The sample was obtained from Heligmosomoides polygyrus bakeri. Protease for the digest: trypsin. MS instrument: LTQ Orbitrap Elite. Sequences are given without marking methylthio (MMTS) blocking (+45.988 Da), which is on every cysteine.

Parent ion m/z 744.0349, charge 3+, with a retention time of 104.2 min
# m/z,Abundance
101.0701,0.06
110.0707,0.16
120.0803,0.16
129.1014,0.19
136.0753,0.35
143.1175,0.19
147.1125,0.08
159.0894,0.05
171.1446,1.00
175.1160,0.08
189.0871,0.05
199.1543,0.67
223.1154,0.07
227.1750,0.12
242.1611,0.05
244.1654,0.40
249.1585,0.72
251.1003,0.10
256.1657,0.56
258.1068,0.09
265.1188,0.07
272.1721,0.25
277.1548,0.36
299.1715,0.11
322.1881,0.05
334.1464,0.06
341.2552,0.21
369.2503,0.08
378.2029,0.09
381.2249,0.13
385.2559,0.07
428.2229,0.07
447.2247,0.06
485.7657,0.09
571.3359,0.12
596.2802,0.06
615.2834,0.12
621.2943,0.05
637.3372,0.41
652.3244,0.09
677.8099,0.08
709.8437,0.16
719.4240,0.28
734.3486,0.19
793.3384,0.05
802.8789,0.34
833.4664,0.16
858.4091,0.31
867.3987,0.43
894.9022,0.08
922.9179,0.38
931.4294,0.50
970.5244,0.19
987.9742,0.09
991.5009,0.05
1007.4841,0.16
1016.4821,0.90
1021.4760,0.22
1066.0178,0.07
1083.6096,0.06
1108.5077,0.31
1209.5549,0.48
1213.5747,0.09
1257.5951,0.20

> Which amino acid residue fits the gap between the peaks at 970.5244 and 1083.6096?
The separation is 113.0852, consistent with leucine or isoleucine (L/I) at residue mass 113.0841.

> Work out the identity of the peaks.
{"y1 +K": 147.1125, "y2 +P": 244.1654, "y3 +H": 381.2249, "y7": 719.4240, "y8 +N": 833.4664, "y9 +H": 970.5244, "y9^2": 485.7657, "y10 +I": 1083.6096, "y12^2 +CA": 652.3244, "y13^2 +D": 709.8437, "y14^2 +W": 802.8789, "y15^2 +E": 867.3987, "y16^2 +Q": 931.4294, "y17^2 +I": 987.9742, "y18^2 +G": 1016.4821, "y19^2 +V": 1066.0178, "b3 +VVG": 256.1657, "b4 +I": 369.2503, "y1-H2O": 129.1014, "y16-NH3^2": 922.9179, "y18-H2O^2": 1007.4841, "a4": 341.2552, "internal QE": 258.1068, "internal GIQ": 299.1715, "internal AIH": 322.1881, "imm(Q)": 101.0701, "imm(H)": 110.0707, "imm(W)": 159.0894}

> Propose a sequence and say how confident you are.
  VVGIQEWDCAIHNPAGIHPK (0.99)